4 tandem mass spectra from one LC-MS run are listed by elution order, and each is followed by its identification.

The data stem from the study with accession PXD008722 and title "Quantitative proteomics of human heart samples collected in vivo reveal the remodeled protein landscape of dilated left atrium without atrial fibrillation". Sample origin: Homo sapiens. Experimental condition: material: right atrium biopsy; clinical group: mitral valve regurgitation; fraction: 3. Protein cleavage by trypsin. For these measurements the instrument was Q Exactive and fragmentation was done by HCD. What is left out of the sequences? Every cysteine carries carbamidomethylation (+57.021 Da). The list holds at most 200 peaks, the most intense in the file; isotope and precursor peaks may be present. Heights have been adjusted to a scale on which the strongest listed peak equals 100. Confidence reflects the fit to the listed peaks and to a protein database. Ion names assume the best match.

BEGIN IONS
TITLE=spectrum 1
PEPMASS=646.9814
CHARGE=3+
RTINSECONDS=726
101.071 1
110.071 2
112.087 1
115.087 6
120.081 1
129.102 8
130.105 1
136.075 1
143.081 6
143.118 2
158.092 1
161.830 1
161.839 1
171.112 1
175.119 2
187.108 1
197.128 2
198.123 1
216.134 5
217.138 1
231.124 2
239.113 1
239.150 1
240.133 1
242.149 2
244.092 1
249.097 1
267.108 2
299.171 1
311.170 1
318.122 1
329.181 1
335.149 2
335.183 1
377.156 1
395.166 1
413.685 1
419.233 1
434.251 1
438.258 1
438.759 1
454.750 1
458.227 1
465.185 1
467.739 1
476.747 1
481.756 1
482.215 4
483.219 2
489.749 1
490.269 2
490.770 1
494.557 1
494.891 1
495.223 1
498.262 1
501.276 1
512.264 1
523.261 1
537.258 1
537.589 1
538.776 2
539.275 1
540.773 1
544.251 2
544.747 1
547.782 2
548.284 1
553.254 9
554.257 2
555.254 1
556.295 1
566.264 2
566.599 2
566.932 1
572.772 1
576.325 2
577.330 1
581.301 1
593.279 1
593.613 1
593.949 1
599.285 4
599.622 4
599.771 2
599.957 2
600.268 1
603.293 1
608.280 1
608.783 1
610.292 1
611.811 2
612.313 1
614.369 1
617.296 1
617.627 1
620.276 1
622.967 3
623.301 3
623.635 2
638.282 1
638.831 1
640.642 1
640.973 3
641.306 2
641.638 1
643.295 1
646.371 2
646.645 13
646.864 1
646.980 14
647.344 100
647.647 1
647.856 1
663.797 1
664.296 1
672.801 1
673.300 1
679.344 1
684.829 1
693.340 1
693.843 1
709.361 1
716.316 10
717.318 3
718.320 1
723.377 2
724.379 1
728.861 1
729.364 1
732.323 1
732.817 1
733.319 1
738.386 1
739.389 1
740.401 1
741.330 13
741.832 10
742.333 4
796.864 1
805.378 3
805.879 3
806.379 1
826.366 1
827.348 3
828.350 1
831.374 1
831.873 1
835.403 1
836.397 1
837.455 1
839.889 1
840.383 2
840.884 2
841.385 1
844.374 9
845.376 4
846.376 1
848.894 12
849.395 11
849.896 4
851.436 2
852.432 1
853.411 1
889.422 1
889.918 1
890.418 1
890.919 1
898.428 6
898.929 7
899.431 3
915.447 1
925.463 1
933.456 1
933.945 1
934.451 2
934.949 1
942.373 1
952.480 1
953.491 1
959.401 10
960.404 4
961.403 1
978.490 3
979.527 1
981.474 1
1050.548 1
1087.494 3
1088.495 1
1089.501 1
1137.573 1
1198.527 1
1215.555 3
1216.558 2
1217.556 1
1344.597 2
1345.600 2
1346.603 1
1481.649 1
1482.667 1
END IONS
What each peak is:
m/z 175.119: y1+
m/z 335.149: y2+
m/z 482.215: y3+
m/z 553.254: y4+
m/z 716.316: y5+
m/z 844.374: y6+
m/z 959.401: y7+
m/z 1087.494: y8+
m/z 544.251: y8++
m/z 1215.555: y9+
m/z 608.280: y9++
m/z 1344.597: y10+
m/z 672.801: y10++
m/z 1481.649: y11+
m/z 741.330: y11++
m/z 805.378: y12++
m/z 848.894: y13++
m/z 566.264: y13+++
m/z 898.428: y14++
m/z 599.285: y14+++
m/z 933.945: y15++
m/z 622.967: y15+++
m/z 143.081: b2+
m/z 242.149: b3+
m/z 329.181: b4+
m/z 723.377: b7+
m/z 851.436: b8+
m/z 979.527: b9+
m/z 490.269: b9++
m/z 547.782: b10++
m/z 611.811: b11++
m/z 693.340: b12++
m/z 728.861: b13++
m/z 158.092: y1-NH3+
m/z 318.122: y2-NH3+
m/z 465.185: y3-NH3+
m/z 827.348: y6-NH3+
m/z 942.373: y7-NH3+
m/z 1198.527: y9-NH3+
m/z 599.771: y9-NH3++
m/z 663.797: y10-H2O++
m/z 732.323: y11-H2O++
m/z 732.817: y11-NH3++
m/z 796.864: y12-NH3++
m/z 839.889: y13-H2O++
m/z 840.383: y13-NH3++
m/z 889.422: y14-H2O++
m/z 889.918: y14-NH3++
m/z 311.170: b4-H2O+
m/z 576.325: b6-H2O+
m/z 481.756: b9-NH3++
m/z 538.776: b10-H2O++
m/z 603.293: b11-NH3++
m/z 684.829: b12-NH3++
m/z 115.087: a2+
m/z 640.642: precursor-H2O+++
m/z 640.973: precursor-NH3+++
m/z 646.645: precursor+++
m/z 143.118: internal-AV-CO
m/z 171.112: internal-AV
m/z 187.108: internal-VS
m/z 198.123: internal-SK-H2O
m/z 216.134: internal-SK
m/z 239.113: internal-HE-CO
m/z 244.092: internal-DQ
m/z 249.097: internal-HE-H2O
m/z 267.108: internal-HE
m/z 377.156: internal-HEQ-H2O
m/z 395.166: internal-HEQ
m/z 523.261: internal-KHEQ
m/z 101.071: Imm-Q
m/z 110.071: Imm-H
m/z 112.087: Imm-R-NH3
m/z 120.081: Imm-F
m/z 136.075: Imm-Y
m/z 217.138: internal-SK M+1
m/z 483.219: y3+ M+1
m/z 490.770: b9++ M+1
m/z 539.275: b10-H2O++ M+1
m/z 548.284: b10++ M+1
m/z 554.257: y4+ M+1
m/z 566.599: y13+++ M+1
m/z 566.932: y13+++ M+2
m/z 577.330: b6-H2O+ M+1
m/z 599.622: y14+++ M+1
m/z 599.957: y14+++ M+2
m/z 600.268: y9-NH3++ M+1
m/z 608.783: y9++ M+1
m/z 612.313: b11++ M+1
m/z 623.301: y15+++ M+1
m/z 623.635: y15+++ M+2
m/z 641.306: precursor-NH3+++ M+1
m/z 641.638: precursor-NH3+++ M+2
m/z 646.980: precursor+++ M+1
m/z 664.296: y10-H2O++ M+1
m/z 673.300: y10++ M+1
m/z 693.843: b12++ M+1
m/z 717.318: y5+ M+1
m/z 718.320: y5+ M+2
m/z 724.379: b7+ M+1
m/z 729.364: b13++ M+1
m/z 733.319: y11-NH3++ M+1
m/z 741.832: y11++ M+1
m/z 742.333: y11++ M+2
m/z 805.879: y12++ M+1
m/z 806.379: y12++ M+2
m/z 828.350: y6-NH3+ M+1
m/z 840.884: y13-NH3++ M+1
m/z 841.385: y13-NH3++ M+2
m/z 845.376: y6+ M+1
m/z 846.376: y6+ M+2
m/z 849.395: y13++ M+1
m/z 849.896: y13++ M+2
m/z 852.432: b8+ M+1
m/z 890.418: y14-NH3++ M+1
m/z 890.919: y14-NH3++ M+2
m/z 898.929: y14++ M+1
m/z 899.431: y14++ M+2
m/z 934.451: y15++ M+1
m/z 934.949: y15++ M+2
m/z 960.404: y7+ M+1
m/z 961.403: y7+ M+2
m/z 1088.495: y8+ M+1
m/z 1089.501: y8+ M+2
m/z 1216.558: y9+ M+1
m/z 1217.556: y9+ M+2
m/z 1345.600: y10+ M+1
m/z 1346.603: y10+ M+2
Proposed sequence: AAVSKHEQKDQYAFCR selected as M+1
Match confidence: 99%
Explained intensity: 66%; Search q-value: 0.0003; Protein's organism: Homo sapiens

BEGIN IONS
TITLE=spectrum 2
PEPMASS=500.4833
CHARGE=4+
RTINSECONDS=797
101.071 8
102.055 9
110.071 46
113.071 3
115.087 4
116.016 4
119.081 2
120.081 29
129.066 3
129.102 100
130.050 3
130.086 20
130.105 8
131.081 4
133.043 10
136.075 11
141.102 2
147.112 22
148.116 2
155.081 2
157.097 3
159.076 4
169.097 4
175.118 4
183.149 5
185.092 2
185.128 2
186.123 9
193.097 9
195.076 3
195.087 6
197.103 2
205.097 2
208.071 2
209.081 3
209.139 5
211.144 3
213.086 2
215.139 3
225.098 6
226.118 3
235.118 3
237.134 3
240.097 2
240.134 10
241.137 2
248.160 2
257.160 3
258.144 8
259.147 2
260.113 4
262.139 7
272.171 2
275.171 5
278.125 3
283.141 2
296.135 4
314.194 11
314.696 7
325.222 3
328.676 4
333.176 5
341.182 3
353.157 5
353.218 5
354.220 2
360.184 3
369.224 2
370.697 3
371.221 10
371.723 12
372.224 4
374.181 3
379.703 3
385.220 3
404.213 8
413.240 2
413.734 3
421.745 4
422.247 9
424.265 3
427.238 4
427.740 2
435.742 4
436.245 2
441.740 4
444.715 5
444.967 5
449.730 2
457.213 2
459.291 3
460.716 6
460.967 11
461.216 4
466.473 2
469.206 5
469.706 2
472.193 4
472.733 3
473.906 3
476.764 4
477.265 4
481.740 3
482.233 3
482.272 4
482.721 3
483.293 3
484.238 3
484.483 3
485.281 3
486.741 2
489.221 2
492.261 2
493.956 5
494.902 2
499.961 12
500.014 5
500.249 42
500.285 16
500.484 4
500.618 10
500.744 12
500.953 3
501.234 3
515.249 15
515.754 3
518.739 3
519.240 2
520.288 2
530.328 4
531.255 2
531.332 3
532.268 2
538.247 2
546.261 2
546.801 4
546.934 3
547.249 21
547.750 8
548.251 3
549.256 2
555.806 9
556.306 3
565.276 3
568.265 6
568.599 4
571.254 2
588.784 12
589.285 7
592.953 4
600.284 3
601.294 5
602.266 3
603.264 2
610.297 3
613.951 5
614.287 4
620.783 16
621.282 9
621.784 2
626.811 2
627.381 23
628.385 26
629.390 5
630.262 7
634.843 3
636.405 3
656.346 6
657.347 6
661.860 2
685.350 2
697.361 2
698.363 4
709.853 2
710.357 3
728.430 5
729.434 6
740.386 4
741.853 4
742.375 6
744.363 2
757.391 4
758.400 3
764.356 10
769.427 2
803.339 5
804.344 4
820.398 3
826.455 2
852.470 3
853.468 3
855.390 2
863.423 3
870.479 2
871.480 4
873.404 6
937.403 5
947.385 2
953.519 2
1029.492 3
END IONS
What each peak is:
m/z 147.112: y1+
m/z 262.139: y2+
m/z 565.276: y4+
m/z 283.141: y4++
m/z 937.403: y7+
m/z 469.206: y7++
m/z 518.739: y8++
m/z 547.249: y9++
m/z 620.783: y10++
m/z 741.853: y13++
m/z 494.902: y13+++
m/z 568.265: y15+++
m/z 613.951: y16+++
m/z 460.716: y16++++
m/z 159.076: b2+
m/z 296.135: b3+
m/z 353.157: b4+
m/z 630.262: b7+
m/z 129.102: y1-H2O+
m/z 130.086: y1-NH3+
m/z 744.363: y6-CH4SO+
m/z 873.404: y7-CH4SO+
m/z 486.741: y8-CH4SO++
m/z 1029.492: y9-CH4SO+
m/z 515.249: y9-CH4SO++
m/z 538.247: y9-H2O++
m/z 588.784: y10-CH4SO++
m/z 709.853: y13-CH4SO++
m/z 278.125: b3-H2O+
m/z 131.081: a2+
m/z 602.266: a7+
m/z 101.071: Imm-Q
m/z 102.055: Imm-E
m/z 110.071: Imm-H
m/z 120.081: Imm-F
m/z 136.075: Imm-Y
m/z 130.105: y1-H2O+ M+1
m/z 148.116: y1+ M+1
m/z 460.967: y16++++ M+1
m/z 461.216: y16++++ M+2
m/z 469.706: y7++ M+1
m/z 515.754: y9-CH4SO++ M+1
m/z 519.240: y8++ M+1
m/z 547.750: y9++ M+1
m/z 548.251: y9++ M+2
m/z 568.599: y15+++ M+1
m/z 589.285: y10-CH4SO++ M+1
m/z 603.264: a7+ M+1
m/z 614.287: y16+++ M+1
m/z 621.282: y10++ M+1
m/z 621.784: y10++ M+2
m/z 710.357: y13-CH4SO++ M+1
Proposed sequence: ASHGYGGKFGVEQDRM(+15.99)DK selected as M+1
Match confidence: 99%
Explained intensity: 42%; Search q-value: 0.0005; Protein's organism: Homo sapiens

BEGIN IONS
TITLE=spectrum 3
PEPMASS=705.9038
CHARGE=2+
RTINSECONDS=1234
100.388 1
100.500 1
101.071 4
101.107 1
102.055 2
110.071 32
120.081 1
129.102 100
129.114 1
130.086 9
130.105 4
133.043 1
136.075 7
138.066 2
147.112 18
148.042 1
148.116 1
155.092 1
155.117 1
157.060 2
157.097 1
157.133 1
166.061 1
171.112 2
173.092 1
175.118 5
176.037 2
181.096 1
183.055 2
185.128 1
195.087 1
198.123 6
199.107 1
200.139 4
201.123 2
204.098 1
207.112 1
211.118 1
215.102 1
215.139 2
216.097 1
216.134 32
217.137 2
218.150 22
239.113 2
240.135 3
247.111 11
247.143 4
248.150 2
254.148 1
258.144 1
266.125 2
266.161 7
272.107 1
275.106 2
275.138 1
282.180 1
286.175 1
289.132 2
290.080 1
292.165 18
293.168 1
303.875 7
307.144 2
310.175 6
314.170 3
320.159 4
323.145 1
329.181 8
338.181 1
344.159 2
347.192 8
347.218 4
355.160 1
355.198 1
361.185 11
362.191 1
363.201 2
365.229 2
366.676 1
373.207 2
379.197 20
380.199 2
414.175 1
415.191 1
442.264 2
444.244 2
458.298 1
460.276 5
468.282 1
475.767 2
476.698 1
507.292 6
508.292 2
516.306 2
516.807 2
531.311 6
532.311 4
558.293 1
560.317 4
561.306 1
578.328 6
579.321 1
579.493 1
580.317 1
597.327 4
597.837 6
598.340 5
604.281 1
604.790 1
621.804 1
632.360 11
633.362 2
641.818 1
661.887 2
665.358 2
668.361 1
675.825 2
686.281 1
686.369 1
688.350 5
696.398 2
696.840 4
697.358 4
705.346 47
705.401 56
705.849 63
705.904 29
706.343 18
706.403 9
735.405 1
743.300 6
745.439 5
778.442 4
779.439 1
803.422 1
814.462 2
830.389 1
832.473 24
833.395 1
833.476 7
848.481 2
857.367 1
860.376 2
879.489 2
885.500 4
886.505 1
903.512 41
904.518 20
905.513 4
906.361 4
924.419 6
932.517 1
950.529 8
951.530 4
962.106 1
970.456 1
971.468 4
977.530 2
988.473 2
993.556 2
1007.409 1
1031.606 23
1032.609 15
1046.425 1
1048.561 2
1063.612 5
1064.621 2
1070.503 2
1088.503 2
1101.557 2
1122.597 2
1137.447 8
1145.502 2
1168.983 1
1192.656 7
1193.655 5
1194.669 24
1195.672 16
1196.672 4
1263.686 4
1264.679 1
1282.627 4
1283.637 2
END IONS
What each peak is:
m/z 147.112: y1+
m/z 218.150: y2+
m/z 347.192: y3+
m/z 460.276: y4+
m/z 531.311: y5+
m/z 632.360: y6+
m/z 745.439: y7+
m/z 832.473: y8+
m/z 903.512: y9+
m/z 1031.606: y10+
m/z 516.306: y10++
m/z 1194.669: y11+
m/z 597.837: y11++
m/z 661.887: y12++
m/z 216.134: b2+
m/z 379.197: b3+
m/z 507.292: b4+
m/z 578.328: b5+
m/z 665.358: b6+
m/z 778.442: b7+
m/z 879.489: b8+
m/z 950.529: b9+
m/z 475.767: b9++
m/z 1063.612: b10+
m/z 1192.656: b11+
m/z 1263.686: b12+
m/z 129.102: y1-H2O+
m/z 130.086: y1-NH3+
m/z 200.139: y2-H2O+
m/z 201.123: y2-NH3+
m/z 329.181: y3-H2O+
m/z 442.264: y4-H2O+
m/z 814.462: y8-H2O+
m/z 885.500: y9-H2O+
m/z 198.123: b2-H2O+
m/z 199.107: b2-NH3+
m/z 361.185: b3-H2O+
m/z 560.317: b5-H2O+
m/z 561.306: b5-NH3+
m/z 932.517: b9-H2O+
m/z 696.398: precursor-H2O++
m/z 705.401: precursor++
m/z 157.133: internal-AL-CO
m/z 173.092: internal-TA
m/z 185.128: internal-AL
m/z 215.139: internal-IT
m/z 286.175: internal-ITA
m/z 292.165: internal-KY
m/z 314.170: internal-ALE
m/z 363.201: internal-YKA
m/z 373.207: internal-ASIT
m/z 101.107: Imm-K
m/z 102.055: Imm-E
m/z 136.075: Imm-Y
m/z 130.105: y1-H2O+ M+1
m/z 148.116: y1+ M+1
m/z 217.137: b2+ M+1
m/z 293.168: internal-KY M+1
m/z 362.191: b3-H2O+ M+1
m/z 380.199: b3+ M+1
m/z 508.292: b4+ M+1
m/z 516.807: y10++ M+1
m/z 532.311: y5+ M+1
m/z 598.340: y11++ M+1
m/z 633.362: y6+ M+1
m/z 705.904: precursor++ M+1
m/z 706.403: precursor++ M+2
m/z 779.439: b7+ M+1
m/z 833.476: y8+ M+1
m/z 886.505: y9-H2O+ M+1
m/z 904.518: y9+ M+1
m/z 951.530: b9+ M+1
m/z 1032.609: y10+ M+1
m/z 1064.621: b10+ M+1
m/z 1193.655: b11+ M+1
m/z 1195.672: y11+ M+1
m/z 1196.672: y11+ M+2
m/z 1264.679: b12+ M+1
Proposed sequence: SKYKASITALEAK selected as M+1
Match confidence: 99%
Explained intensity: 64%; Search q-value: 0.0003; Protein's organism: Homo sapiens

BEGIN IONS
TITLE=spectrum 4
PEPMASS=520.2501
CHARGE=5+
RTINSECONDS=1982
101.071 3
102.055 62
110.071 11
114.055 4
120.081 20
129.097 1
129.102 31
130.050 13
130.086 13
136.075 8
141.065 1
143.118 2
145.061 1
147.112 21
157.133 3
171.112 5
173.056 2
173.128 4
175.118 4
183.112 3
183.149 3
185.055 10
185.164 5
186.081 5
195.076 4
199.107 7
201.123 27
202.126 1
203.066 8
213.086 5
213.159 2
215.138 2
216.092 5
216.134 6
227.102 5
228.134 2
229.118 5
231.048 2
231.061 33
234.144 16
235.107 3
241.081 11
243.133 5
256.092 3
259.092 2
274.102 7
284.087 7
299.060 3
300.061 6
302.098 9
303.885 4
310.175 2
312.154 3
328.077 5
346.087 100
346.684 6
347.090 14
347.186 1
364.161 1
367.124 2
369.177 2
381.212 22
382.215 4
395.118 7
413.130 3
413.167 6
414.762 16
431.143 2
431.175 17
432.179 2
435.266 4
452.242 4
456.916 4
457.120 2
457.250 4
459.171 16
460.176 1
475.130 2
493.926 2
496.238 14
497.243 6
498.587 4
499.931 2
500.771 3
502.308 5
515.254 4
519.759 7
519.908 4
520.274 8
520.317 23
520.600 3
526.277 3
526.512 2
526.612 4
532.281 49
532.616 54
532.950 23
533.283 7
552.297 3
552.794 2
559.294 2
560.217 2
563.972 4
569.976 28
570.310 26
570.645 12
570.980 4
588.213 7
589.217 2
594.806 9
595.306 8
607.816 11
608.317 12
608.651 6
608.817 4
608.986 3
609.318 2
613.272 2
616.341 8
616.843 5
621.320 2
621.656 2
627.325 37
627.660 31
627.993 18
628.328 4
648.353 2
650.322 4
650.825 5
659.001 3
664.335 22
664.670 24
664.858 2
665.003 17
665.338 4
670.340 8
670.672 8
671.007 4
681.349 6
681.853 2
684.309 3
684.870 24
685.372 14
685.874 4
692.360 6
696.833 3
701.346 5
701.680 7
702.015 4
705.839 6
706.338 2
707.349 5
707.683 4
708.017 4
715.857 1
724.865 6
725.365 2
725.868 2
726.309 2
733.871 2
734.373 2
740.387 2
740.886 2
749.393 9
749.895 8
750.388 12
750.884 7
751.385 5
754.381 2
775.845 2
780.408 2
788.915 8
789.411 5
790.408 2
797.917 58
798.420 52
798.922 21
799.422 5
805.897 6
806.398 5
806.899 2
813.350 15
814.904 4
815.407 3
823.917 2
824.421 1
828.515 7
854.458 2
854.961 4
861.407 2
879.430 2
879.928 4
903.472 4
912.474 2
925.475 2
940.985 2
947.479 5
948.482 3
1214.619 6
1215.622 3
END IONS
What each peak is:
m/z 147.112: y1+
m/z 234.144: y2+
m/z 381.212: y3+
m/z 496.238: y4+
m/z 692.360: y6+
m/z 346.684: y6++
m/z 947.479: y9+
m/z 552.297: y10++
m/z 616.341: y11++
m/z 684.870: y12++
m/z 456.916: y12+++
m/z 749.393: y13++
m/z 499.931: y13+++
m/z 797.917: y14++
m/z 532.281: y14+++
m/z 854.458: y15++
m/z 569.976: y15+++
m/z 608.317: y16+++
m/z 627.325: y17+++
m/z 670.340: y18+++
m/z 231.061: b2+
m/z 346.087: b3+
m/z 459.171: b4+
m/z 588.213: b5+
m/z 129.102: y1-H2O+
m/z 130.086: y1-NH3+
m/z 216.134: y2-H2O+
m/z 740.387: y13-H2O++
m/z 788.915: y14-H2O++
m/z 328.077: b3-H2O+
m/z 203.066: a2+
m/z 431.175: a4+
m/z 560.217: a5+
m/z 145.061: internal-GD-CO
m/z 173.056: internal-GD
m/z 199.107: internal-PE-CO
m/z 201.123: internal-DI-CO
m/z 215.138: internal-IE-CO
m/z 227.102: internal-PE
m/z 229.118: internal-DI
m/z 235.107: internal-FS
m/z 241.081: internal-EE-H2O
m/z 243.133: internal-IE
m/z 259.092: internal-EE
m/z 284.087: internal-EGD-H2O
m/z 302.098: internal-EGD
m/z 312.154: internal-PVD
m/z 364.161: internal-PEH
m/z 648.353: internal-PEHKR
m/z 102.055: Imm-E
m/z 110.071: Imm-H
m/z 120.081: Imm-F
m/z 202.126: internal-DI-CO M+1
m/z 347.090: b3+ M+1
m/z 347.186: y6++ M+1
m/z 382.215: y3+ M+1
m/z 432.179: a4+ M+1
m/z 457.250: y12+++ M+1
m/z 460.176: b4+ M+1
m/z 497.243: y4+ M+1
m/z 532.616: y14+++ M+1
m/z 532.950: y14+++ M+2
m/z 533.283: y14+++ M+3
m/z 570.310: y15+++ M+1
m/z 570.645: y15+++ M+2
m/z 570.980: y15+++ M+3
m/z 589.217: b5+ M+1
m/z 608.651: y16+++ M+1
m/z 608.986: y16+++ M+2
m/z 609.318: y16+++ M+3
m/z 616.843: y11++ M+1
m/z 627.660: y17+++ M+1
m/z 627.993: y17+++ M+2
m/z 628.328: y17+++ M+3
m/z 670.672: y18+++ M+1
m/z 671.007: y18+++ M+2
m/z 685.372: y12++ M+1
m/z 685.874: y12++ M+2
m/z 740.886: y13-H2O++ M+1
m/z 749.895: y13++ M+1
m/z 789.411: y14-H2O++ M+1
m/z 798.420: y14++ M+1
m/z 798.922: y14++ M+2
m/z 799.422: y14++ M+3
m/z 854.961: y15++ M+1
m/z 948.482: y9+ M+1
Proposed sequence: DDDIEEGDLPEHKRPSAPVDFSK selected as M+1
Match confidence: 99%
Explained intensity: 68%; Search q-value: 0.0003; Protein's organism: Homo sapiens